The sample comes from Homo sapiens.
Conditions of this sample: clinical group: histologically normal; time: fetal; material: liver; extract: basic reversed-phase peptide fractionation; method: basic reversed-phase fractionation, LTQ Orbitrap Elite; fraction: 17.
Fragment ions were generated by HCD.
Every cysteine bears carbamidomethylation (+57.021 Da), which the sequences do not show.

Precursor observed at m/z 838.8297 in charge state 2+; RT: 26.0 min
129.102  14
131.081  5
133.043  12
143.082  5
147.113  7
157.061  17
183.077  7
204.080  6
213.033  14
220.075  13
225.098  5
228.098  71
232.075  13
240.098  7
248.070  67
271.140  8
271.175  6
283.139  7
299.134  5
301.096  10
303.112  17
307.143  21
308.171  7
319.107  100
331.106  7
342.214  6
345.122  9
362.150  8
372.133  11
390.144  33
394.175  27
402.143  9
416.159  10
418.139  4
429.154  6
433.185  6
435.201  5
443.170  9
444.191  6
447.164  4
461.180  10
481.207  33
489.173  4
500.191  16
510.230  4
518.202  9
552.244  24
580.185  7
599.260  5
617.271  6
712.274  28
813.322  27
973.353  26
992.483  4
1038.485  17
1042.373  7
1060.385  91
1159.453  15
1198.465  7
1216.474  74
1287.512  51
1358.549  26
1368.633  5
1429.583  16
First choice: SCAAAGVSCTCASSCK
Estimated confidence: 0.99
Formula: C61H105N21O26S4; Monoisotopic mass: 1675.6422 Da; Mass error: +1.5 ppm; Share of listed intensity explained: 77%
Annotated peaks: y1-H2O at 129.102; imm. C(cam) at 133.043; int(AA) at 143.082; y1 at 147.113; int(CA-CO) at 204.080; a2 at 220.075; int(CA) at 232.075; b2 at 248.070; int(AAAG) at 271.140; b3-H2O at 301.096; int(CAA) at 303.112; y2 at 307.143; b3 at 319.107; a4 at 362.150; b4-H2O at 372.133; b4 at 390.144; y3 at 394.175; a5 at 433.185; b5-H2O at 443.170; b5 at 461.180; y4 at 481.207; b6-H2O at 500.191; b6 at 518.202; y5 at 552.244; b7-H2O at 599.260; b7 at 617.271; y6 at 712.274; y7 at 813.322; y8 at 973.353; y9-H2O at 1042.373; y9 at 1060.385; y10 at 1159.453; y11-H2O at 1198.465; y11 at 1216.474; y12 at 1287.512; y13 at 1358.549; y14 at 1429.583